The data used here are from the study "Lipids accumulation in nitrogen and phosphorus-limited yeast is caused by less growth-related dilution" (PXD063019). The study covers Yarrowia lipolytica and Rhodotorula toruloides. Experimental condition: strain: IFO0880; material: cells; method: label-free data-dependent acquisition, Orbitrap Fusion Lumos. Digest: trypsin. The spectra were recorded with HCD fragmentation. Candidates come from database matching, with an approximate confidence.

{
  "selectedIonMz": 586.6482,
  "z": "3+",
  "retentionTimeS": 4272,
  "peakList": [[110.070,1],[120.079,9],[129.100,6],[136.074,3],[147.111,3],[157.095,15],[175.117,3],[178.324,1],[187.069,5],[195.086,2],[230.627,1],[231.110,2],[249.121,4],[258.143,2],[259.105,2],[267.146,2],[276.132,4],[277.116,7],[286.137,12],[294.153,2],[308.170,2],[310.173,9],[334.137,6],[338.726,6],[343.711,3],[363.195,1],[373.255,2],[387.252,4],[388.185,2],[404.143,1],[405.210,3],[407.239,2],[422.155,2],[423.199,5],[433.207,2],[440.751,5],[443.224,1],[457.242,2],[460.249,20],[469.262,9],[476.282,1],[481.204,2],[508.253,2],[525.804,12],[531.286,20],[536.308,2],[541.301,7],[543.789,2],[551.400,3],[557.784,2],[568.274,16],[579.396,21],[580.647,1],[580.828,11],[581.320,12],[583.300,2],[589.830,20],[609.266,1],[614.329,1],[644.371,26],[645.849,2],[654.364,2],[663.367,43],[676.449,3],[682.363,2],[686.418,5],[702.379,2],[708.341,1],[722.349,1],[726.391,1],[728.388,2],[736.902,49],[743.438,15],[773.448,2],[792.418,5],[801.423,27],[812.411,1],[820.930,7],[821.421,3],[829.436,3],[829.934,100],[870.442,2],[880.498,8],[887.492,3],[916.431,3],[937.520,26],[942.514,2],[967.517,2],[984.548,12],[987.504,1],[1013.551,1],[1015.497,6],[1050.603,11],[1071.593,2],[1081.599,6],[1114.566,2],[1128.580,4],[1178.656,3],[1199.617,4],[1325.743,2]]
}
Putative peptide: VGEFFQIGHVIAPSTR (confidence 99%)
Modified residues: none | Calculated mass: 1756.9261 Da | Error: -1.9 ppm | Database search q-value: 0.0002 | Precursor neutral mass: 1756.923 Da | Order not fixed by the main ion series: S14-T15
Ions assigned: y1 = 175.117 | y3 = 363.195 | y4 = 460.249 | y4++ = 230.627 | y5 = 531.286 | y6 = 644.371 | y7 = 743.438 | y8 = 880.498 | y8++ = 440.751 | y9 = 937.520 | y9++ = 469.262 | y10 = 1050.603 | y10++ = 525.804 | y11 = 1178.656 | y11++ = 589.830 | y12 = 1325.743 | y12++ = 663.367 | y13++ = 736.902 | y14++ = 801.423 | y15++ = 829.934 | b2 = 157.095 | b3 = 286.137 | b4 = 433.207 | b6 = 708.341 | b7 = 821.421 | b9 = 1015.497 | b9++ = 508.253 | b10 = 1114.566 | b10++ = 557.784 | b11++ = 614.329 | b15++ = 792.418 | y4-NH3 = 443.224 | y11-H2O++ = 580.828 | y11-NH3++ = 581.320 | y12-H2O++ = 654.364 | y13-NH3++ = 728.388 | y15-H2O++ = 820.930 | a2 = 129.100 | a3 = 258.143 | a4 = 405.210 | a9 = 987.504 | prec-H2O+++ = 580.647 | GE internal = 187.069 | GH internal = 195.086 | EF-CO internal = 249.121 | EF-H2O internal = 259.105 | FQ internal = 276.132 | EF internal = 277.116 | GHV internal = 294.153 | IGH internal = 308.170 | GEF internal = 334.137 | IGHV internal = 407.239 | FFQ internal = 423.199 | GEFF internal = 481.204 | imm. H = 110.070 | imm. F = 120.079
Likely co-fragmented peptide: LRVPLPPPNSPLSTLR (3+, m/z 586.35): y4 = 476.282 | b5 = 579.396 | b6 = 676.449 | y6 = 686.418 | y7 = 773.448 | y8 = 887.492 | y9 = 984.548 | y10 = 1081.599